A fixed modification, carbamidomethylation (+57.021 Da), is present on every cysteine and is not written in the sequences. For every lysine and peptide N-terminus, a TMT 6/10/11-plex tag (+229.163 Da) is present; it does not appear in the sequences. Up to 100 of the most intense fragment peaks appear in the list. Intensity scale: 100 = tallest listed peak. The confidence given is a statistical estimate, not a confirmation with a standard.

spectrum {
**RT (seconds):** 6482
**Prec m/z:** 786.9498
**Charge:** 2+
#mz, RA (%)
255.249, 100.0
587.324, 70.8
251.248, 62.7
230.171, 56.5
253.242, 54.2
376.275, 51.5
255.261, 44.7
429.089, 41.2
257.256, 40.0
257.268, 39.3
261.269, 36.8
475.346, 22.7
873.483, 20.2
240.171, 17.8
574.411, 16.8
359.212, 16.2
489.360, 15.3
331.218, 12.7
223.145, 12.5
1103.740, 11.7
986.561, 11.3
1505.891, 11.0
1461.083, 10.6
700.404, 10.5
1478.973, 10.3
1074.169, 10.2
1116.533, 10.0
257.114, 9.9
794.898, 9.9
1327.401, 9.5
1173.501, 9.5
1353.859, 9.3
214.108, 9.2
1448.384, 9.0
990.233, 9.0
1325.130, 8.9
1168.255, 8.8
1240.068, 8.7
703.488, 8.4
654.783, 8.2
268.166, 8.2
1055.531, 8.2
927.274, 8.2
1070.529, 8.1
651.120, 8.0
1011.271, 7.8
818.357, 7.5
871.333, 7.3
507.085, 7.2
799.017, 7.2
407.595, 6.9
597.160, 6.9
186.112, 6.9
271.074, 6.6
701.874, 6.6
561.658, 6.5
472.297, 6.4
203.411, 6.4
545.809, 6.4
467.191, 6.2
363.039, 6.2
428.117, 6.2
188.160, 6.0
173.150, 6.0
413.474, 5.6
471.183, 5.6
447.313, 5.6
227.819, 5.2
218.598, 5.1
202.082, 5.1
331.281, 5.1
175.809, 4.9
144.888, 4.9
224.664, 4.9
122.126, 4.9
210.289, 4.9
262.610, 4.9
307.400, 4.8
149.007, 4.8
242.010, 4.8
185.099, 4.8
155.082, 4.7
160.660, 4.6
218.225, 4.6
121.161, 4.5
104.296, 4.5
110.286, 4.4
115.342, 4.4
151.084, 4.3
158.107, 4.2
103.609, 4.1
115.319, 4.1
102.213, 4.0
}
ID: ELDIPEEAAK - 99%
PTMs: only the fixed ones | Elemental formula: C64[13C]8H119N13[15N]2O23 | Calculated monoisotopic mass: 1571.8812 Da | Mass error: +2.4 ppm | Share of listed intensity explained: 21% | Bonds covered: 6 of 9 | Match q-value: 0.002 | Observed mass: 1571.885 Da | Order not fixed by the main ion series: P5-A8
Fragment matches: 587.324 is b3, 230.171 is cleaved tag, 376.275 is y1, 873.483 is y6, 359.212 is b1, 331.218 is a1, 986.561 is y7, 700.404 is b4, 472.297 is b2, 447.313 is y2

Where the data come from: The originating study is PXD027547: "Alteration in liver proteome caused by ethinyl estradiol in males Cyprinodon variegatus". Species sampled: Cyprinodon variegatus. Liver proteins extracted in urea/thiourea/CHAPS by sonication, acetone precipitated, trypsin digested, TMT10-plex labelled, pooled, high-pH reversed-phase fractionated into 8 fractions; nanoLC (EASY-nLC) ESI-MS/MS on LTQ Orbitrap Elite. Experimental condition: run type: fraction series; material: liver; sex: male; TMT mix: 5 ethinyl estradiol 100 ng/L pools and 5 solvent control (DMSO) pools; time: 7 days exposure. Enzymatic digestion was performed using trypsin. Spectrometer: LTQ Orbitrap Elite.